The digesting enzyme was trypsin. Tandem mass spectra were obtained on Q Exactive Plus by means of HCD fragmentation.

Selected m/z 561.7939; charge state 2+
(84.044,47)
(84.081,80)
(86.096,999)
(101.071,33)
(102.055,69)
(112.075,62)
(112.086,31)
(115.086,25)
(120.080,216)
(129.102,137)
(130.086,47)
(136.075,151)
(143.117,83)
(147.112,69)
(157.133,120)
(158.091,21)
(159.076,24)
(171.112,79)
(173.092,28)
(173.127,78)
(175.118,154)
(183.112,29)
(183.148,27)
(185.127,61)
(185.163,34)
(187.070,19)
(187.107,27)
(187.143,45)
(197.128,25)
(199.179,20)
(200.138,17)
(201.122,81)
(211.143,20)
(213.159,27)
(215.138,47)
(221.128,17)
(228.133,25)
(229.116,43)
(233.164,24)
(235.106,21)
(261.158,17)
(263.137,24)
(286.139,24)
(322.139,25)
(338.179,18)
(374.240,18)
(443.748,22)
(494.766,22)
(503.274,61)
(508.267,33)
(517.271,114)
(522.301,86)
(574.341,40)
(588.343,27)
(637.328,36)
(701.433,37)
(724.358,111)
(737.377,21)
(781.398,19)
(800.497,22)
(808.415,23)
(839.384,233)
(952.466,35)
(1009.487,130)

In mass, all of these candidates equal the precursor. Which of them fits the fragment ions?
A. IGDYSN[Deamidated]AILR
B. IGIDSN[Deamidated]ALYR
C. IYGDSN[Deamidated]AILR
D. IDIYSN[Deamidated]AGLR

B
Looking at matched b and y ions, we get 5 for A, 9 for B, 2 for C and 4 for D.

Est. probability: 0.99
Matched peaks: 175.118: y1 +R, 338.179: y2 +Y, 522.301: y4 +AL, 637.328: y5 +N[Deamidated], 724.358: y6 +S, 839.384: y7 +D, 952.466: y8 +I, 1009.487: y9 +G, 171.112: b2 +IG, 158.091: y1-NH3, 143.117: a2, 157.133: internal AL-CO, 159.076: internal N[Deamidated]A-CO, 185.127: internal AL, 187.070: internal N[Deamidated]A, 201.122: internal ID-CO, 229.116: internal ID, 286.139: internal GID, 86.096: imm L/I, 112.086: imm R-NH3, 136.075: imm Y